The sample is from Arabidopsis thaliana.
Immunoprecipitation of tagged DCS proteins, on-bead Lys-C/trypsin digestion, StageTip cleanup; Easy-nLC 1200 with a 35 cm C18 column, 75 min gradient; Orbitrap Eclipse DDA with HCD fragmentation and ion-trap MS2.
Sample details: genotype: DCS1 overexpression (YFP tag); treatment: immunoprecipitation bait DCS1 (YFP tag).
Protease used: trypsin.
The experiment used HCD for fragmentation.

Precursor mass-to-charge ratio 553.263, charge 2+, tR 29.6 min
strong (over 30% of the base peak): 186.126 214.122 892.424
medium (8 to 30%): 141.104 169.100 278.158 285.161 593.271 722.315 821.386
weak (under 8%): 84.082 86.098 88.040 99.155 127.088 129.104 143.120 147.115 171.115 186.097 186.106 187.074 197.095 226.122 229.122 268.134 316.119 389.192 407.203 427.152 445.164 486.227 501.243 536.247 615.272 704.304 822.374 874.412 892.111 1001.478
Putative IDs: {"NVAVEGEEMK": "99%"}
Modifications: none
Molecular formula: C45H76N12O18S
Theoretical neutral mass: 1104.5121 Da
Cleavages seen: 8 of 9
Observed mass: 1104.511 Da
Order not shown by the fragments: N1-V2
Explained peaks:
| m/z | ion |
|---|---|
| 84.082 | imm K-17 |
| 129.104 | y1-18 |
| 143.120 | VA-28 internal |
| 147.115 | y1 |
| 171.115 | VA internal |
| 186.126 | a2 |
| 187.074 | EG internal |
| 197.095 | b2-17 |
| 214.122 | b2 |
| 229.122 | VE internal |
| 268.134 | b3-17 |
| 278.158 | y2 |
| 285.161 | b3 |
| 316.119 | EGE internal |
| 389.192 | y3-18 |
| 407.203 | y3 |
| 445.164 | EGEE internal |
| 536.247 | y4 |
| 593.271 | y5 |
| 704.304 | y6-18 |
| 722.315 | y6 |
| 821.386 | y7 |
| 874.412 | y8-18 |
| 892.424 | y8 |